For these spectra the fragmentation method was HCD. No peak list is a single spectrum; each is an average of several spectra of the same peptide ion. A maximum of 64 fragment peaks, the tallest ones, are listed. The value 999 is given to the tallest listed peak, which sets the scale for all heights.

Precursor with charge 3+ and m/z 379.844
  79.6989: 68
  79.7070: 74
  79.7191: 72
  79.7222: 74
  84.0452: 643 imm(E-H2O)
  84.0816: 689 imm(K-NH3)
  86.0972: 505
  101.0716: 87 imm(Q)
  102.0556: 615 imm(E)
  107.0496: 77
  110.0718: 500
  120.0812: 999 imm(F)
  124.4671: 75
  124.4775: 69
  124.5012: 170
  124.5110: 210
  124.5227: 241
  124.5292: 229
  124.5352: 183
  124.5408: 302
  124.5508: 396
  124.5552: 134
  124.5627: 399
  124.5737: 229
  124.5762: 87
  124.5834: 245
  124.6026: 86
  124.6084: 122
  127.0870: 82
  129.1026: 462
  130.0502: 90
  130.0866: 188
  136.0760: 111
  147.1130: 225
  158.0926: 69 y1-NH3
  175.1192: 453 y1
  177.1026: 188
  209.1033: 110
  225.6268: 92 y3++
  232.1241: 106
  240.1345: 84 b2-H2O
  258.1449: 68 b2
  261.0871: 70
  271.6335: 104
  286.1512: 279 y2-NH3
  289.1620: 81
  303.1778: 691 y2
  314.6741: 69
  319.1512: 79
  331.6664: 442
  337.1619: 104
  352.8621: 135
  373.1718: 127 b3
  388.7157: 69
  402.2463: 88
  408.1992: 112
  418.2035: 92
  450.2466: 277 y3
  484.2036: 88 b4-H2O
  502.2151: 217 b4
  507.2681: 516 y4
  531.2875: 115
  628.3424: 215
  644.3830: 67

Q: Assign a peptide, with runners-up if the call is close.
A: KEDEEGFQR 0.99

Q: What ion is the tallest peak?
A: The ion observed at m/z 120.0812 is imm(F). It represents the immonium ion of phenylalanine.